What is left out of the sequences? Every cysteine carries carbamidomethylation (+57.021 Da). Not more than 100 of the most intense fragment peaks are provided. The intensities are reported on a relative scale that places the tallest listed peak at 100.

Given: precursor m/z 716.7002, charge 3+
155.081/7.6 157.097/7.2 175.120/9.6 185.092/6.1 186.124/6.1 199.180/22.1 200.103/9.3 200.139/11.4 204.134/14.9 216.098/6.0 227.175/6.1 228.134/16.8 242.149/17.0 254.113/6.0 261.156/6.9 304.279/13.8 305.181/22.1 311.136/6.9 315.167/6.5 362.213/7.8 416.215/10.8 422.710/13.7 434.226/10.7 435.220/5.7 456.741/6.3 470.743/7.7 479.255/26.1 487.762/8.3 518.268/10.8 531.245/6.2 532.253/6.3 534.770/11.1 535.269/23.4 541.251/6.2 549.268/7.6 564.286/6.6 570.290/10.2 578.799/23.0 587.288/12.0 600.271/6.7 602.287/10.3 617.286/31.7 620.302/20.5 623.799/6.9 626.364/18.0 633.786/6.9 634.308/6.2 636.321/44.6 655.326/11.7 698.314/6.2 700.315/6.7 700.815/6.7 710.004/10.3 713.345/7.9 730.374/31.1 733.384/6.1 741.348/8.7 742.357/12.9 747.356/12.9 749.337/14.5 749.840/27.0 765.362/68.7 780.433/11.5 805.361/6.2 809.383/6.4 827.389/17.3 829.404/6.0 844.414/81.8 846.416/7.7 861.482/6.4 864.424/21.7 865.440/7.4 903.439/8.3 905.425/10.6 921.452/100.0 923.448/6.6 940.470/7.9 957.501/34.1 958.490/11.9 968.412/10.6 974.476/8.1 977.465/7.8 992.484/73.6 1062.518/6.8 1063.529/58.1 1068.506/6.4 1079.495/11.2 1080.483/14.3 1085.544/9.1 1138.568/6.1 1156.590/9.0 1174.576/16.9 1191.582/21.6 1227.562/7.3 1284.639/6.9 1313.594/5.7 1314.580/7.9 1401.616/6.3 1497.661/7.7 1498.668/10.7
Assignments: 157.097 [int. GV], 186.124 [y_2-H2O], 200.103 [int. QA], 200.139 [b_2], 204.134 [y_2], 228.134 [int. NL], 242.149 [int. LQ], 305.181 [y_3], 315.167 [b_3], 416.215 [b_4], 422.710 [b_8^2], 434.226 [y_4], 470.743 [b_9-NH3^2], 479.255 [b_9^2], 534.770 [b_10-NH3^2], 535.269 [y_5], 570.290 [b_11-NH3^2], 578.799 [b_11^2], 587.288 [y_12-H2O^2], 600.271 [b_6-NH3], 617.286 [b_6], 634.308 [b_13-NH3^2], 636.321 [y_6], 713.345 [b_7-NH3], 730.374 [b_7], 747.356 [y_7-H2O], 765.362 [y_7], 827.389 [b_8-NH3], 844.414 [b_8], 846.416 [y_8-H2O], 864.424 [y_8], 903.439 [y_9-H2O], 921.452 [y_9], 940.470 [b_9-NH3], 957.501 [b_9], 974.476 [y_10-H2O], 992.484 [y_10], 1063.529 [y_11], 1085.544 [b_10], 1138.568 [b_11-H2O], 1156.590 [b_11], 1174.576 [y_12-NH3], 1191.582 [y_12], 1284.639 [b_13]
Potential peptides:
1. KADTSNLNLQAAGVETTETGK 99%
Elemental formula: C88H150N26O36; Calculated monoisotopic mass: 2147.0706 Da; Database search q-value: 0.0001; Organism: Toxoplasma gondii; Precursor neutral mass: 2147.079 Da; Order taken from the database: K1-A2, S5-N6, G20-K21
Probably mixed in: LLGLGHQAATAGGSQPSSFSSYSHSQQR [z=4] - 175.120 [y_1], 227.175 [b_2], 518.268 [y_4], 655.326 [y_5], 742.357 [y_6], 905.425 [y_7], 1313.594 [y_11], 1497.661 [y_13]

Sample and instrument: The sample comes from Toxoplasma gondii GT1. The sample: material: tachyzoites. The proteins underwent trypsin digestion. Spectra were acquired on Q Exactive.